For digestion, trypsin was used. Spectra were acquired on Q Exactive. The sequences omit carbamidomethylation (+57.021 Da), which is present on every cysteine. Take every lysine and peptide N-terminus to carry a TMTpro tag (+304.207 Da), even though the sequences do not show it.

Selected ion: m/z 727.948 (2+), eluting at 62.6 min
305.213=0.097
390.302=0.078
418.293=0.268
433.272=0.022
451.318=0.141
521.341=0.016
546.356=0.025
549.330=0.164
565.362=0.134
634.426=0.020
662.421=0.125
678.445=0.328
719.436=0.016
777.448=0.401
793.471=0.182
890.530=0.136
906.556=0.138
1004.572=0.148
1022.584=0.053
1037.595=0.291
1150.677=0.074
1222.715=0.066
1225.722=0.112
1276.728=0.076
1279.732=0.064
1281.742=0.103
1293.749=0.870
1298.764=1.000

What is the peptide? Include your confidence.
{"LMLDLNK": "firm, 99%"}

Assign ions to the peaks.
305.213 [tag ion], 390.302 [a1], 418.293 [b1], 451.318 [y1], 521.341 [a2], 565.362 [y2], 634.426 [a3], 662.421 [b3], 678.445 [y3], 719.436 [prec-NH3²⁺], 777.448 [b4], 793.471 [y4], 890.530 [b5], 906.556 [y5], 1004.572 [b6], 1037.595 [y6]

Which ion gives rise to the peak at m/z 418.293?
What appears at m/z 418.293 is b1, namely the first residue (L), charge 1+.

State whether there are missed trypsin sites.
No, none.

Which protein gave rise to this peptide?
Trifunctional enzyme subunit beta, mitochondrial (HADHB, P55084), residues 182 to 188.

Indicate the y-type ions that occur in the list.
y1, y2, y3, y4, y5 and y6.